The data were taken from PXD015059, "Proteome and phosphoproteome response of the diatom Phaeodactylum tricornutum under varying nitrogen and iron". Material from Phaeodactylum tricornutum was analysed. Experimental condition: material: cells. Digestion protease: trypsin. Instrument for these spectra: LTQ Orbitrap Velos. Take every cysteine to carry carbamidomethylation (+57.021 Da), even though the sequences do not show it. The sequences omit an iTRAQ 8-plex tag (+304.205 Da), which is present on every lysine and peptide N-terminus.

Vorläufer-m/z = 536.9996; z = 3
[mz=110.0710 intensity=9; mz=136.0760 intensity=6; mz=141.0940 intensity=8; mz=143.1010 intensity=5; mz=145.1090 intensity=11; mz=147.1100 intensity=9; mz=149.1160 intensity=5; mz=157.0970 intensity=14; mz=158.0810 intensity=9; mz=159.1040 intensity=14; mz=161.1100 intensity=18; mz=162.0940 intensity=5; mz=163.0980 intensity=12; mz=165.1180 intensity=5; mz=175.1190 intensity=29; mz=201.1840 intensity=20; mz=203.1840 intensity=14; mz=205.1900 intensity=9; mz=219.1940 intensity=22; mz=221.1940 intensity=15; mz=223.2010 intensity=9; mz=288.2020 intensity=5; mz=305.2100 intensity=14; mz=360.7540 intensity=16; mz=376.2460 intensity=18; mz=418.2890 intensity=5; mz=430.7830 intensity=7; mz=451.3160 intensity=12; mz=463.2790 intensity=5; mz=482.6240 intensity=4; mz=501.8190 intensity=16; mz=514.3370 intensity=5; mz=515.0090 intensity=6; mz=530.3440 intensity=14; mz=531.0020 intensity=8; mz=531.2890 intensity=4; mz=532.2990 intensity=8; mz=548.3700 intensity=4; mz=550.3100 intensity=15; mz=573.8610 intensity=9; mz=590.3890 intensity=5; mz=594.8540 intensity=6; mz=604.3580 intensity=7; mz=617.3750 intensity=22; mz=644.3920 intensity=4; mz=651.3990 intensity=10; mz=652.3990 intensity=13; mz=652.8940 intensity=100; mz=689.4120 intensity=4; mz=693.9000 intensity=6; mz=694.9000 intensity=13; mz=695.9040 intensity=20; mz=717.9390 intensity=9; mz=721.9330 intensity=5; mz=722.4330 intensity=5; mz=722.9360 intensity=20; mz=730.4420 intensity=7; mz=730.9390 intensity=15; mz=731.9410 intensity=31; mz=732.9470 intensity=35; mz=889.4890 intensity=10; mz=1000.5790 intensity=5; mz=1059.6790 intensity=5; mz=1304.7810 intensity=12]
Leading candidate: ASSPLEIKR
Probability: 0.99
Could also be: none found
Elemental formula: C57[13C]14H125N19[15N]2O20
Monoisotopic mass: 1607.9820 Da
Precursor mass error: -3.1 ppm
Bonds covered: 5 of 8
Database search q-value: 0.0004
From protein: J domain-containing protein (PHATRDRAFT_43061, B7FQH8)
Protein positions: 80-88
Organism: Phaeodactylum tricornutum
Residues whose order the peaks leave open: P4-E6, I7-K8
Fragment assignments:
[mz=110.0710 intensity=9 id=none; mz=136.0760 intensity=6 id=none; mz=141.0940 intensity=8 id=none; mz=143.1010 intensity=5 id=none; mz=145.1090 intensity=11 id=none; mz=147.1100 intensity=9 id=none; mz=149.1160 intensity=5 id=none; mz=157.0970 intensity=14 id=none; mz=158.0810 intensity=9 id=none; mz=159.1040 intensity=14 id=none; mz=161.1100 intensity=18 id=none; mz=162.0940 intensity=5 id=none; mz=163.0980 intensity=12 id=none; mz=165.1180 intensity=5 id=none; mz=175.1190 intensity=29 id=y1; mz=201.1840 intensity=20 id=none; mz=203.1840 intensity=14 id=none; mz=205.1900 intensity=9 id=none; mz=219.1940 intensity=22 id=none; mz=221.1940 intensity=15 id=none; mz=223.2010 intensity=9 id=none; mz=288.2020 intensity=5 id=none; mz=305.2100 intensity=14 id=cleaved tag; mz=360.7540 intensity=16 id=y3^2+; mz=376.2460 intensity=18 id=b1; mz=418.2890 intensity=5 id=none; mz=430.7830 intensity=7 id=none; mz=451.3160 intensity=12 id=none; mz=463.2790 intensity=5 id=b2; mz=482.6240 intensity=4 id=none; mz=501.8190 intensity=16 id=none; mz=514.3370 intensity=5 id=none; mz=515.0090 intensity=6 id=none; mz=530.3440 intensity=14 id=y6^2+; mz=531.0020 intensity=8 id=precursor-18^3+; mz=531.2890 intensity=4 id=none; mz=532.2990 intensity=8 id=b3-18; mz=548.3700 intensity=4 id=none; mz=550.3100 intensity=15 id=b3; mz=573.8610 intensity=9 id=y7^2+; mz=590.3890 intensity=5 id=y2-17; mz=594.8540 intensity=6 id=none; mz=604.3580 intensity=7 id=none; mz=617.3750 intensity=22 id=y8^2+; mz=644.3920 intensity=4 id=none; mz=651.3990 intensity=10 id=none; mz=652.3990 intensity=13 id=none; mz=652.8940 intensity=100 id=none; mz=689.4120 intensity=4 id=none; mz=693.9000 intensity=6 id=none; mz=694.9000 intensity=13 id=none; mz=695.9040 intensity=20 id=none; mz=717.9390 intensity=9 id=b8^2+; mz=721.9330 intensity=5 id=none; mz=722.4330 intensity=5 id=none; mz=722.9360 intensity=20 id=none; mz=730.4420 intensity=7 id=none; mz=730.9390 intensity=15 id=none; mz=731.9410 intensity=31 id=none; mz=732.9470 intensity=35 id=none; mz=889.4890 intensity=10 id=b6; mz=1000.5790 intensity=5 id=none; mz=1059.6790 intensity=5 id=y6; mz=1304.7810 intensity=12 id=none]